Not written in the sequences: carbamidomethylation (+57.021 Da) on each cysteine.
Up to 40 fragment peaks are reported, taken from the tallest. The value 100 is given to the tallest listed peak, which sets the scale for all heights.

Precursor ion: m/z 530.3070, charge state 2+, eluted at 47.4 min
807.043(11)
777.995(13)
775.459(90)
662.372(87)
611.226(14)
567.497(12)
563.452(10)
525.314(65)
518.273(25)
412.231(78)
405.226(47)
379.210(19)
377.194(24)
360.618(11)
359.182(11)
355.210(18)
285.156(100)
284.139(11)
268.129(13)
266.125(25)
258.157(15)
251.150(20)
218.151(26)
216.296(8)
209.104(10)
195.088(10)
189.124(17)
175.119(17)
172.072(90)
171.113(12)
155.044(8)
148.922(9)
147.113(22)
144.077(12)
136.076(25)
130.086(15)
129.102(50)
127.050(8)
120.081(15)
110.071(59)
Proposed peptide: NGILHIGHAK
Certainty: 0.99
Monoisotopic mass: 1058.5985 Da | Precursor error: +0.9 ppm | Bond coverage: 8 of 9 | Order not shown by the fragments: N1-G2
Ion assignments:
mz,ion
285.156,b3
172.072,b2
775.459,y7
662.372,y6
412.231,y4
525.314,y5
110.071,immonium H
129.102,y1-H2O
218.151,y2
266.125,int(GHA)
518.273,b5-NH3
147.113,y1
251.150,int(LH)
379.210,int(IGHA)
355.210,y3
130.086,y1-NH3
268.129,b3-NH3
171.113,int(GI)
144.077,a2
195.088,int(GH)
209.104,int(HA)
155.044,b2-NH3

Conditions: The sample was sourced from Homo sapiens. Peptides were fragmented with HCD.